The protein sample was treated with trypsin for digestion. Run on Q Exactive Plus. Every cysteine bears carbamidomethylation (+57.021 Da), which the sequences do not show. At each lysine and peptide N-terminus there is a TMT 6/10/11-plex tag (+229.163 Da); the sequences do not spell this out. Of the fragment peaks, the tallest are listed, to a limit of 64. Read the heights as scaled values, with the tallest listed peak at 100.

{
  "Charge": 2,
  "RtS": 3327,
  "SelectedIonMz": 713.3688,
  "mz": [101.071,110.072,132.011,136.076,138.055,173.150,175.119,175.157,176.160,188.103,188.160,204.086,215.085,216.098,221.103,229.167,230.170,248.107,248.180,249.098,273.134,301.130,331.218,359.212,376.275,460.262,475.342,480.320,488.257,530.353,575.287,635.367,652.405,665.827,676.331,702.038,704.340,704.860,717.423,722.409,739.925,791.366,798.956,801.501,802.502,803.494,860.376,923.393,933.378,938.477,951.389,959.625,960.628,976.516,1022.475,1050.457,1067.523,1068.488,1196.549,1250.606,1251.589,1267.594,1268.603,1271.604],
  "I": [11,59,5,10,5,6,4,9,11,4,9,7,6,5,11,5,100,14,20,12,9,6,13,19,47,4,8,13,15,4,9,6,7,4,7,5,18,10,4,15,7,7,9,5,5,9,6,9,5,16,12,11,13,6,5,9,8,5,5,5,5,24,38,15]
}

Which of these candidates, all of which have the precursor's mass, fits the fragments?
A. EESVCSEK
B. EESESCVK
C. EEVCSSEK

Selected: B, EESESCVK. Matched b and y ions by option: 7 for A, 13 for B and 6 for C.

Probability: 0.99
Matched peaks: cleaved tag = 230.170, a1 = 331.218, b1 = 359.212, y1 = 376.275, a2 = 460.262, y2 = 475.342, b2 = 488.257, b3 = 575.287, y3 = 635.367, a4 = 676.331, b4 = 704.340, p-17(2+) = 704.860, y4 = 722.409, b5 = 791.366, a6 = 923.393, b6-18 = 933.378, y6 = 938.477, b6 = 951.389, b7 = 1050.457, y7 = 1067.523